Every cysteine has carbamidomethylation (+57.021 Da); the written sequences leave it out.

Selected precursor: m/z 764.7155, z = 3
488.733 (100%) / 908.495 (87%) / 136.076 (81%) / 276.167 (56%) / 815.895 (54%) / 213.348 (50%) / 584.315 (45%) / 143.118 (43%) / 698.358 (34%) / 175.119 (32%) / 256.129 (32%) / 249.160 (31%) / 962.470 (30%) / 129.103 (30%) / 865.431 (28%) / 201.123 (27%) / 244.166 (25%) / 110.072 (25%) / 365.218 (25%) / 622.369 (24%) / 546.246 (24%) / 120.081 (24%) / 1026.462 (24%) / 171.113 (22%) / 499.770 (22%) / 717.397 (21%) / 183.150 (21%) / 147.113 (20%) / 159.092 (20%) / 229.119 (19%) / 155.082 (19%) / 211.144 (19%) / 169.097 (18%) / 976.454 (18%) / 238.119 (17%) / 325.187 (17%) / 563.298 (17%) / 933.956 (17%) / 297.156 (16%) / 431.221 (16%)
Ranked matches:
#1 GPTLGHVSLLPEN(deam)DRWNETR [confident]
Modifications: deamidation on N13
Formula: C99H154N30O33
Precursor error: -2.1 ppm
Bond coverage: 11 of 19
Protein's organism: Homo sapiens
Order taken from the database: G1-P2, S8-E12, R15-E18
Ion assignments:
488.733 (100%) [y7 2+] / 908.495 (87%) [?] / 136.076 (81%) [?] / 276.167 (56%) [y2] / 815.895 (54%) [y13 2+] / 213.348 (50%) [?] / 584.315 (45%) [?] / 143.118 (43%) [internal-LG-CO] / 698.358 (34%) [?] / 175.119 (32%) [y1] / 256.129 (32%) [b3] / 249.160 (31%) [?] / 962.470 (30%) [y16 2+] / 129.103 (30%) [?] / 865.431 (28%) [y14 2+] / 201.123 (27%) [internal-SL] / 244.166 (25%) [?] / 110.072 (25%) [Imm-H] / 365.218 (25%) [?] / 622.369 (24%) [?] / 546.246 (24%) [y8 2+] / 120.081 (24%) [?] / 1026.462 (24%) [?] / 171.113 (22%) [internal-LG] / 499.770 (22%) [?] / 717.397 (21%) [?] / 183.150 (21%) [internal-LP-CO] / 147.113 (20%) [?] / 159.092 (20%) [Imm-W] / 229.119 (19%) [?] / 155.082 (19%) [b2] / 211.144 (19%) [internal-LP] / 169.097 (18%) [?] / 976.454 (18%) [y7] / 238.119 (17%) [b3-H2O] / 325.187 (17%) [?] / 563.298 (17%) [b6] / 933.956 (17%) [y15 2+] / 297.156 (16%) [?] / 431.221 (16%) [y6 2+]

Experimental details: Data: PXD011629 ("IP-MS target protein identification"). Monoclonal antibodies were used to immunoprecipitate their target proteins from cell culture extracts, maize or zebrafish tissue lysates. The specific bands, identified by comparison with a negative antibody control on SDS-PAGE and Western blot, were excised and analysed by LC-MS/MS to identify the antigen. Sample conditions: material: SDS-PAGE gel band of immunoprecipitate; treatment: immunoprecipitation with monoclonal antibody; extract: antibody pull-down, in-gel digest. Proteins were subjected to digestion with trypsin. Peptides were fragmented with HCD.